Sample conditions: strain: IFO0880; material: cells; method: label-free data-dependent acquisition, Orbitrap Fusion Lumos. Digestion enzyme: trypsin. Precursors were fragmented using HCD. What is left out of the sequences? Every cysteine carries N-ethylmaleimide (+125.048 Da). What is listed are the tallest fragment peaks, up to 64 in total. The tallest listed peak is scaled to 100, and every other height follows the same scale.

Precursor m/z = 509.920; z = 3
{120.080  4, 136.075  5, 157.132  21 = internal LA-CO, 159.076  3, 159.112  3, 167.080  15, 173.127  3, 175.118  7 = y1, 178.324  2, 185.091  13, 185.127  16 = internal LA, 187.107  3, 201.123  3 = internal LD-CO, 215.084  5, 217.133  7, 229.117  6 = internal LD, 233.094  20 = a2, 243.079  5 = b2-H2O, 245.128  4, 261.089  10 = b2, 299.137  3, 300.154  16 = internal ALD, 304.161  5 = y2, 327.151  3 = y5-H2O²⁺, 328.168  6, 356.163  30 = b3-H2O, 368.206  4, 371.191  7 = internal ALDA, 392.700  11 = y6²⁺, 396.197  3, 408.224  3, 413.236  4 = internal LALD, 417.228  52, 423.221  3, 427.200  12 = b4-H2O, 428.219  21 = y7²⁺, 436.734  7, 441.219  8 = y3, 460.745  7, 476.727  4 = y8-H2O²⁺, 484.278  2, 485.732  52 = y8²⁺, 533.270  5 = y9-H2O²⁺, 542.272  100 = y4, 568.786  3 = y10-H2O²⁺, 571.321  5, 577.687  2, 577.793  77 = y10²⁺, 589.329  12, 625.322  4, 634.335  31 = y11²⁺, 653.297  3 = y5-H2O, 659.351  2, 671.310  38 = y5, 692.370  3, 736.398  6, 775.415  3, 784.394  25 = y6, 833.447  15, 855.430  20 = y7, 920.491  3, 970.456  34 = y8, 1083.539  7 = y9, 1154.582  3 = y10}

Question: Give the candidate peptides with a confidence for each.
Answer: EMLALDALETHER
Probability correct: 99%
Other contenders: none close

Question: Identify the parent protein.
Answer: Glutamate synthase [NADH] (Rt10032_c02g0635, A0A511K8D7, Rhodotorula toruloides), residues 859 to 871 (not unique: other genes encoding it, 2).

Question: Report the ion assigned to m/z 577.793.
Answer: It is y10²⁺ at m/z 577.793: the last 10 residues (ALDALETHER), charge 2+.